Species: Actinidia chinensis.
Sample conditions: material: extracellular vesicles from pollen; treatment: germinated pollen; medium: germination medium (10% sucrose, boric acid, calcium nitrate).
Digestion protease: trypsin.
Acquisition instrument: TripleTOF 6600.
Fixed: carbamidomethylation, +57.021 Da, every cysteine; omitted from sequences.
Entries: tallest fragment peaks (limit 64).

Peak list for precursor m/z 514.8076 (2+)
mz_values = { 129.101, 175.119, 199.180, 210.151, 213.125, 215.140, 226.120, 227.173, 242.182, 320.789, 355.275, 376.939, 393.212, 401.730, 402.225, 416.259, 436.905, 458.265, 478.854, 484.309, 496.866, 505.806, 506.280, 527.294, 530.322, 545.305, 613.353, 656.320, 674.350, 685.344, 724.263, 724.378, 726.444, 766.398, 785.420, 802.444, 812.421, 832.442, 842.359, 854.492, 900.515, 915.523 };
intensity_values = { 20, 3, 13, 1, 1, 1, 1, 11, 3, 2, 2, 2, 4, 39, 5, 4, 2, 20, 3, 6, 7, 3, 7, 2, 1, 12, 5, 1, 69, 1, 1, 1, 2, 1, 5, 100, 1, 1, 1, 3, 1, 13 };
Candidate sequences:
#1 ILKEELQR, probability 50%
#2 LLKEELQR, probability 50%
These differ only by I and L, which have the same mass.
Fragment matches, taking the likeliest candidate:
y1: 175.12
a2: 199.18
b2: 227.17
b3: 355.28
y6-17^2+: 393.21
y6^2+: 401.73
y3: 416.26
y7^2+: 458.27
b4: 484.31
prec-18^2+: 505.81
y4-18: 527.29
y4: 545.31
b5: 613.35
y5: 674.35
b6: 726.44
y6-17: 785.42
y6: 802.44
b7: 854.49
y7: 915.52